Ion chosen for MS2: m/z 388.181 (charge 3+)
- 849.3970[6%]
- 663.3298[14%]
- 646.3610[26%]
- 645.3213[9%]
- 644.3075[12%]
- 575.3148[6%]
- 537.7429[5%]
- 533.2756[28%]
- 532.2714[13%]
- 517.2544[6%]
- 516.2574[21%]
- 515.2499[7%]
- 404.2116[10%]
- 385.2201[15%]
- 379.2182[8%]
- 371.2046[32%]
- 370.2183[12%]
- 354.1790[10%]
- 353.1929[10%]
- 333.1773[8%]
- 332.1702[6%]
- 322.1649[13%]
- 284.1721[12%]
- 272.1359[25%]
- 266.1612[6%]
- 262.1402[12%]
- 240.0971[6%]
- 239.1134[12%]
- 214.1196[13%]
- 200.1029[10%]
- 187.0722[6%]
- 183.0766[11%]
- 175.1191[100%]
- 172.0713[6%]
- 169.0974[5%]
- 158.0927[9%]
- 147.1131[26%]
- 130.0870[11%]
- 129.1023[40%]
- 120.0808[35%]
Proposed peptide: AQNGEFMTHK, 99%
Mods: none
Calculated mass: 1161.5237 Da
Intensity explained: 37%
Order not fixed by the main ion series: A1-Q2, G4-E5
Ion assignments: 120.08 is Imm-F, 129.10 is y1-H2O, 130.09 is y1-NH3, 147.11 is y1, 183.08 is b2-NH3, 200.10 is b2, 266.16 is y2-H2O, 284.17 is y2, 332.17 is y5++, 385.22 is y3, 516.26 is y4, 537.74 is y9-NH3++, 645.32 is y5-H2O, 663.33 is y5, 849.40 is y7

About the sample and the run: enzyme=trypsin. Fragmentation mode: HCD.